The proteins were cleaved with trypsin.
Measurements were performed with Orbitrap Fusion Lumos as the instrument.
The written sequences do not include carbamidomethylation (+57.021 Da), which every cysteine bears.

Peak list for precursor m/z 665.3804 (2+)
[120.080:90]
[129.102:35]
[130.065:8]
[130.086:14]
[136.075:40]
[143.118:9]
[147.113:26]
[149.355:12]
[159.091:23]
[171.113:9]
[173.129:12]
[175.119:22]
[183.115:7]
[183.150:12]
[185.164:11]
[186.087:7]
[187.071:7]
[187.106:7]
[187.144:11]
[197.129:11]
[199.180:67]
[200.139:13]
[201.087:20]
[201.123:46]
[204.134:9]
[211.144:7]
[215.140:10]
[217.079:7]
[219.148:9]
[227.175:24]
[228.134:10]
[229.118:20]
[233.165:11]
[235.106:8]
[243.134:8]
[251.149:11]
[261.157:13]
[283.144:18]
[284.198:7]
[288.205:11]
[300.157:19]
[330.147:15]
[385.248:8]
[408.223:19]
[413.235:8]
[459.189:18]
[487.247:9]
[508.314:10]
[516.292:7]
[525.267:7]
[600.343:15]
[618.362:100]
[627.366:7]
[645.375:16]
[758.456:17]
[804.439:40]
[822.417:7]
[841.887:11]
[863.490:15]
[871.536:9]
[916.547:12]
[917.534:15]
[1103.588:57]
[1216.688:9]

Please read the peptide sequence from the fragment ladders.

Precursor record: m/z 665.3804 | charge 2+ | neutral mass 1328.746 Da.

y series | from C-terminus | start H2O + H+ (19.018):
y1 147.113: +128.095 = K
y2 204.134: +57.021 = G
y3 261.157: +57.023 = G
y4 408.223: +147.066 = F
y6 618.362: +210.139 = a gap that could be L/I + P
y7 804.439: +186.077 = W
y8 917.534: +113.095 = L/I
y10 1103.588: +186.054 = a gap that could be A + D, or E + G
y11 1216.688: +113.100 = L/I
Remaining mass between the last y ion and MH+: 113.07 = L/I

b ladder (N-terminus first), start = proton (1.007):
b2 227.175: +226.168 = tentatively L/I + L/I
b3 284.198: +57.023 = G
b4 413.235: +129.037 = E

Sequence with mass gaps: LLGELW[210.139]FGGK. Read L as L or I.

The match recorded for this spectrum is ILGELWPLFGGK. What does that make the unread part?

The gap of 210.139 is PL, calculated 210.137.
Total: 1328.749 Da calculated, 1328.746 Da from the precursor.

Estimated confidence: confident, 99%
Peak labels: 147.113 [y1]; 204.134 [y2]; 261.157 [y3]; 408.223 [y4]; 618.362 [y6]; 804.439 [y7]; 917.534 [y8]; 1103.588 [y10]; 1216.688 [y11]; 227.175 [b2]; 284.198 [b3]; 413.235 [b4]; 129.102 [y1-18]; 130.086 [y1-17]; 187.106 [y2-17]; 508.314 [b5-18]; 199.180 [a2]; 385.248 [a4]; 143.118 [int LG-28]; 171.113 [int LG]; 183.150 [int PL-28]; 187.071 [int GE]; 211.144 [int PL]; 215.140 [int EL-28]; 243.134 [int EL]; 300.157 [int LGE]; 120.080 [F immonium]; 159.091 [W immonium]